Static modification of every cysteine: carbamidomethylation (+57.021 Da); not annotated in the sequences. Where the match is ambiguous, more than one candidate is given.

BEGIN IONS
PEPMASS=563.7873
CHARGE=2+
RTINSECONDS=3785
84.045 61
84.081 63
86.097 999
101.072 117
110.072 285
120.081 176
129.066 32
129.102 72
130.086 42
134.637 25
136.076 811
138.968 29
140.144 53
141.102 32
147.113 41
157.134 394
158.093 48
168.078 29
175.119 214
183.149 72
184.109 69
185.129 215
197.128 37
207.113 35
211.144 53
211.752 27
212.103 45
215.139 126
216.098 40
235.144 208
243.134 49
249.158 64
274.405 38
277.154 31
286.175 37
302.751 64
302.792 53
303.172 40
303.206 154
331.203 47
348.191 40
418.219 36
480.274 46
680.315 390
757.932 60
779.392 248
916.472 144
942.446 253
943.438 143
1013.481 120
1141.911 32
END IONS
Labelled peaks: 175.119 is y(1) +R, 418.219 is y(3) +WG, 680.315 is y(5) +DF, 779.392 is y(6) +V, 942.446 is y(7) +Y, 1013.481 is y(8) +A, 185.129 is b(2) +LA, 348.191 is b(3) +Y, 158.093 is y(1)-17, 157.134 is a(2), 86.097 is Imm-L/I, 120.081 is Imm-F, 136.076 is Imm-Y
Interpretation: LAYVDFWGR
Estimated confidence: near certain, 99%
Modified residues: none | Intensity explained: 60% | Cleavages seen: 6 of 8 | From protein: Transmembrane protein 186 (Tmem186, Q059A4) | Taxon: Drosophila melanogaster | Measured neutral mass: 1125.560 Da

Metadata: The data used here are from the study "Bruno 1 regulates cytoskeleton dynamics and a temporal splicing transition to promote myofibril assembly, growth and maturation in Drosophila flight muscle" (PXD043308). Sampled organism(s): Drosophila melanogaster. Sample details: material: flight muscle. Digestion of the proteins employed trypsin. Fragment spectra were generated by HCD and measured on Q Exactive HF.